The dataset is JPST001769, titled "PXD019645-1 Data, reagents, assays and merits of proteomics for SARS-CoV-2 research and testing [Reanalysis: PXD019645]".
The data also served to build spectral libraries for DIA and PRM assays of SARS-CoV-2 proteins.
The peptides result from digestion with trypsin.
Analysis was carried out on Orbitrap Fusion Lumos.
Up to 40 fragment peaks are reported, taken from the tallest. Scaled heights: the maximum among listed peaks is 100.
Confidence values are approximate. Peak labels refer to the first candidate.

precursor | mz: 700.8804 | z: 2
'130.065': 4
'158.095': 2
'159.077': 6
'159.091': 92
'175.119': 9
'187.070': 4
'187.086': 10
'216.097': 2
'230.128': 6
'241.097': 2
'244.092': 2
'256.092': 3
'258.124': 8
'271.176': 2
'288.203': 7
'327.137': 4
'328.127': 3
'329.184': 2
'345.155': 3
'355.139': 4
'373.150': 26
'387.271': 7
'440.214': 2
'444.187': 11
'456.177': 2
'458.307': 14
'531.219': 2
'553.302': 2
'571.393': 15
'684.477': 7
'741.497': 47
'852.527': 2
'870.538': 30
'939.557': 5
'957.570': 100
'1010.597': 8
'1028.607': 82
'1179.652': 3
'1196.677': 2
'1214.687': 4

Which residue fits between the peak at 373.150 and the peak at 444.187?
Gap of 71.037 observed, consistent with residue mass 71.037 for alanine (A).

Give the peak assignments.
175.12 y1 +R, 288.20 y2 +L, 387.27 y3 +V, 458.31 y4 +A, 571.39 y5 +L, 684.48 y6 +L, 741.50 y7 +G, 870.54 y8 +E, 957.57 y9 +S, 1028.61 y10 +A, 1214.69 y11 +W, 187.07 b2 +DA, 373.15 b3 +W, 444.19 b4 +A, 531.22 b5 +S, 271.18 y2-NH3, 852.53 y8-H2O, 939.56 y9-H2O, 1010.60 y10-H2O, 1196.68 y11-H2O, 355.14 b3-H2O, 159.08 a2, 345.16 a3, 230.13 internal AW-CO, 258.12 internal AW, 159.09 imm(W)

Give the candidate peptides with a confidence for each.
1) DAWASEGLLAVLR (prob. 0.99)